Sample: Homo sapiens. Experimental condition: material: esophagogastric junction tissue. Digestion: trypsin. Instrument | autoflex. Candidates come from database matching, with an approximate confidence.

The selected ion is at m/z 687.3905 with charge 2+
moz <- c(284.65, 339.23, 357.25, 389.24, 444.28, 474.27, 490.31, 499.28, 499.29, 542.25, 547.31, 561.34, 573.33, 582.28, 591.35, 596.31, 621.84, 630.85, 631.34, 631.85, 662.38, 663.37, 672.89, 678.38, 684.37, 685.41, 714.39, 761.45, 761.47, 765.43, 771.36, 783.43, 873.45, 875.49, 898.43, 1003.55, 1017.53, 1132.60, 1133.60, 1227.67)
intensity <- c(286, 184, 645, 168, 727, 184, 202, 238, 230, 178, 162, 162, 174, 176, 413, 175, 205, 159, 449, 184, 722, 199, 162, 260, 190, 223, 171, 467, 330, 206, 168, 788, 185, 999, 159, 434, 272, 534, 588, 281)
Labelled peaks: y3 = 357.25, y4 = 444.28, b4 = 499.29, y5-H2O = 573.33, y5 = 591.35, b5-NH3 = 596.31, y11-H2O^2 = 621.84, y11^2 = 630.85, y6 = 662.38, precursor-H2O^2 = 678.38, y7 = 761.45, b7-H2O = 765.43, b7 = 783.43, y8 = 875.49, y9 = 1003.55, b9 = 1017.53, y10 = 1132.60, y10 13C = 1133.60, b11 = 1227.67
Leading candidate: LKEQNVAFSPLK
Certainty: secure
PTMs: none; Theoretical neutral mass: 1372.7715 Da; Precursor error: -3.6 ppm; Bonds covered: 10 of 11; Organism: Homo sapiens; Stretches of unproven order: P10-L11